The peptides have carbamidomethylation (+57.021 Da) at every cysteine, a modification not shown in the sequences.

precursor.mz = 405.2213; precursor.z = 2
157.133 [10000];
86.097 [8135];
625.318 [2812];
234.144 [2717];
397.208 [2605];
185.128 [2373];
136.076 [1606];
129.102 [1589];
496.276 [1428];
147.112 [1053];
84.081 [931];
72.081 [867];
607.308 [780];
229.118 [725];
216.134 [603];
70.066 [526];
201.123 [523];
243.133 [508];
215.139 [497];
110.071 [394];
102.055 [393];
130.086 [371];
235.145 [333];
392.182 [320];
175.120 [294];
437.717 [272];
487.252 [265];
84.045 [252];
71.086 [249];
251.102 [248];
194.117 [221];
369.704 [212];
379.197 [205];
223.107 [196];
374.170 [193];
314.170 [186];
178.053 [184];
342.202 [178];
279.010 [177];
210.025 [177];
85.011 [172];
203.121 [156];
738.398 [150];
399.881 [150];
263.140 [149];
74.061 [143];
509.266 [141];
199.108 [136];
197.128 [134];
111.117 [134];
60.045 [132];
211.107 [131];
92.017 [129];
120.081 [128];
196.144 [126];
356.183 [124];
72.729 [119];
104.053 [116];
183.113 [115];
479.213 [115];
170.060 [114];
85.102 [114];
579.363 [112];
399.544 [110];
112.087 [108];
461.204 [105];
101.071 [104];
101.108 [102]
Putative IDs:
* ALEVYSK [90%]
Mods: none
Chemical formula: C37H60N8O12
Monoisotopic mass: 808.4331 Da
Backbone bonds with an ion: 6 of 6
From protein: Transcription initiation factor TFIID subunit 2 (Taf2, Q24325)
Organism: Drosophila melanogaster
Order not fixed by the main ion series: none
What each peak is:
157.133  a2
86.097  imm. L/I
625.318  y5
234.144  y2
397.208  y3
185.128  b2
136.076  imm. Y
129.102  y1-H2O
496.276  y4
147.112  y1
84.081  imm. K-NH3
72.081  imm. V
607.308  y5-H2O
229.118  int. EV
216.134  y2-H2O
201.123  int. EV-CO
243.133  int. LE
215.139  int. LE-CO
102.055  imm. E
130.086  y1-NH3
235.145  int. VY-CO
392.182  int. EVY
84.045  imm. E-H2O
251.102  int. YS
369.704  y6^2
379.197  y3-H2O
223.107  int. YS-CO
374.170  int. EVY-H2O
314.170  b3
342.202  int. LEV
738.398  y6
263.140  int. VY
60.045  imm. S
211.107  int. EV-H2O
479.213  int. EVYS
101.108  imm. K

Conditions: The sample analysed here came from Drosophila melanogaster. The study maps in vivo protein partners of Dicer-2 in adult fruit flies by anti-GFP immunoprecipitation and mass spectrometry. Dicer-2 null flies complemented with wild-type, helicase-mutant or RNase III-mutant GFP::Dicer-2 were compared with control lines (wild-type and GFP-expressing) after mock (TRIS) or Drosophila C virus injection, in triplicate. Sample conditions: material: whole adult flies; extract: anti-GFP immunoprecipitate. Cleaved with trypsin. Spectra were acquired on Q Exactive.